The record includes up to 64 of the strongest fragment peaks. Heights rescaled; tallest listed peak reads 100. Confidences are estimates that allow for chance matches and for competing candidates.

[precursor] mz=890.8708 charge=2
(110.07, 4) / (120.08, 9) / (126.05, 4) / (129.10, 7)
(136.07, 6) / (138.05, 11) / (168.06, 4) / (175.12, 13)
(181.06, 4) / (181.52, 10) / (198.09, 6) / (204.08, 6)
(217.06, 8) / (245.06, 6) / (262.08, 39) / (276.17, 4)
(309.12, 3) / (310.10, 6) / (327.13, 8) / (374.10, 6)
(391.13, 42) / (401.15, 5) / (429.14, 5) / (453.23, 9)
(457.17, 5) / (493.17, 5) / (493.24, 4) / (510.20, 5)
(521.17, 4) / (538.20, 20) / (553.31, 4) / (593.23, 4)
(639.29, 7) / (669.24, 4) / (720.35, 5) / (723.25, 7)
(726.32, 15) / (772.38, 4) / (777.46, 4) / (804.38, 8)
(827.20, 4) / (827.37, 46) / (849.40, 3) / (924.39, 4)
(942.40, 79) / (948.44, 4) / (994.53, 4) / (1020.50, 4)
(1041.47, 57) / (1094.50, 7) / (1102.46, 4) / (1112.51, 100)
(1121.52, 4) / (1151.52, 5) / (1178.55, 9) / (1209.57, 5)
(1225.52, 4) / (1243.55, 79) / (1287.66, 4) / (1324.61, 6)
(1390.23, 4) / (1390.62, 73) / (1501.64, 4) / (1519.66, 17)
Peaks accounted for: 175.12 [y1 +R], 453.23 [y3 +FM], 639.29 [y5 +GE], 726.32 [y6 +S], 827.37 [y7 +T], 942.40 [y8 +D], 1041.47 [y9 +V], 1112.51 [y10 +A], 1243.55 [y11 +M], 1390.62 [y12 +F], 1519.66 [y13 +E], 262.08 [b2 +M(+15.99)N], 391.13 [b3 +E], 538.20 [b4 +F], 669.24 [b5 +M], 924.39 [y8-H2O], 1094.50 [y10-H2O], 1225.52 [y11-H2O], 1501.64 [y13-H2O], 198.09 [b2-CH4SO], 245.06 [b2-NH3], 327.13 [b3-CH4SO], 374.10 [b3-NH3], 521.17 [b4-NH3], 723.25 [b6-NH3], 120.08 [imm F]
Proposed sequence: M(+15.99)NEFMAVDTSGEFMR (confidence 99%)
PTMs: oxidation on M1; Molecular formula: C74H113N19O26S3; Bond coverage: 11 of 14; Neutral mass: 1779.727 Da; Stretches of unproven order: M1-N2, G11-E12, F13-M14

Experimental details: The analysed material came from Toxoplasma gondii ME49. The digest was prepared with trypsin. Instrument: Orbitrap Eclipse.